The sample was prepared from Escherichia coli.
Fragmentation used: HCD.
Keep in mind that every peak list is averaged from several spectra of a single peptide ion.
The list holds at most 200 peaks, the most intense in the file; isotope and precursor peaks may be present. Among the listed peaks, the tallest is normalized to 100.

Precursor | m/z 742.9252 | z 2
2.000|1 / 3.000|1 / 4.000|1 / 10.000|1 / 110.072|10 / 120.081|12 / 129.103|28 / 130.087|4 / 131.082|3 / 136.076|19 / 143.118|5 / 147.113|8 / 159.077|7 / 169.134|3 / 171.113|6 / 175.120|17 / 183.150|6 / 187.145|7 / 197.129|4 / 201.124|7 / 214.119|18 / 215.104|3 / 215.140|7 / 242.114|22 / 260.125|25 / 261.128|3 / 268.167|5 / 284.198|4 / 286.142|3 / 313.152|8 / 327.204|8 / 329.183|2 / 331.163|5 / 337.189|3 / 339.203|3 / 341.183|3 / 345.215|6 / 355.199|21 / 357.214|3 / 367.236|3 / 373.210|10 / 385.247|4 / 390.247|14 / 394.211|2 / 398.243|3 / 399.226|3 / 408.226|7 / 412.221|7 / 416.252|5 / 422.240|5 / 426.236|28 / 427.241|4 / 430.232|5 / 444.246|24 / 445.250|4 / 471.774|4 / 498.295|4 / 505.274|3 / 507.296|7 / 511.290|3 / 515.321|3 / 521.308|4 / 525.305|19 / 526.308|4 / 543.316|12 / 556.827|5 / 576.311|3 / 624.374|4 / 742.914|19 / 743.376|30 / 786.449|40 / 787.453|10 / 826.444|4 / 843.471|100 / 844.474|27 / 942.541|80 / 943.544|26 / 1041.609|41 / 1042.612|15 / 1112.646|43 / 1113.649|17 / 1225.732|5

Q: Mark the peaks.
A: 131.082 a2+, 143.118 AV-CO internal, 159.077 b2+, 171.113 AV internal, 175.120 y1+, 187.145 TI-CO internal, 197.129 TI-H2O internal, 215.140 TI internal, 242.114 b3-H2O+, 260.125 b3+, 261.128 b3+ iso1, 268.167 GPL internal, 284.198 IAV internal, 313.152 DSK-H2O internal, 327.204 AVVG internal, 331.163 DSK internal, 339.203 GPLA internal, 345.215 a4+, 355.199 b4-H2O+, 357.214 ATIA internal, 367.236 VGPL internal, 373.210 b4+, 385.247 TIAV internal, 390.247 y3+, 416.252 a5+, 422.240 y8++, 426.236 b5-H2O+, 427.241 b5-H2O+ iso1, 444.246 b5+, 445.250 b5+ iso1, 471.774 y9++, 505.274 y4+, 515.321 a6+, 521.308 y10++, 525.305 b6-H2O+, 526.308 b6-H2O+ iso1, 543.316 b6+, 556.827 y11++, 576.311 y5+, 624.374 b7-H2O+, 786.449 y7+, 787.453 y7+ iso1, 826.444 y8-NH3+, 843.471 y8+, 844.474 y8+ iso1, 942.541 y9+, 943.544 y9+ iso1, 1041.609 y10+, 1042.612 y10+ iso1, 1112.646 y11+, 1113.649 y11+ iso1, 1225.732 y12+

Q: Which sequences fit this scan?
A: SATIAVVGPLADSKR [99%]

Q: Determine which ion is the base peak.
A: The ion observed at m/z 843.471 is y8+. It represents the last 8 residues (GPLADSKR), charge 1+.

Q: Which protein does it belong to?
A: Periplasmic beta-glucosidase (bglX, P33363), residues 410 to 424.

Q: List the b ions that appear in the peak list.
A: b2, b3, b4, b5 and b6.

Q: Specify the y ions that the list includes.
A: y1, y3, y4, y5, y7, y8, y9, y10, y11 and y12.